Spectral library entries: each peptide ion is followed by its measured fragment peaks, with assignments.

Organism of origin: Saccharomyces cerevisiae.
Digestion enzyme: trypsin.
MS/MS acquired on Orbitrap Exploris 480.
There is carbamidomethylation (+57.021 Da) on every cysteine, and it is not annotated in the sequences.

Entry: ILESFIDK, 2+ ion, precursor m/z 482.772
851.449 454 (y7)
738.365 757 (y6)
720.358 170 (y6-H2O)
609.324 414 (y5)
526.265 254
522.293 135 (y4)
476.696 83
459.229 109
431.232 94
375.222 238 (y3)
364.153 101 (int ESF)
346.139 206 (int ESF-H2O)
327.170 90
302.376 137
302.342 142
262.140 333 (y2)
239.094 98
227.176 195 (b2)
213.274 382
199.180 1000 (a2)
174.683 92
147.113 150 (y1)
136.076 228
129.193 85
129.103 209 (y1-H2O)
120.081 175 (imm(F))
118.896 81
112.632 85
110.072 107
102.055 128 (imm(E))
Reliability: 0.99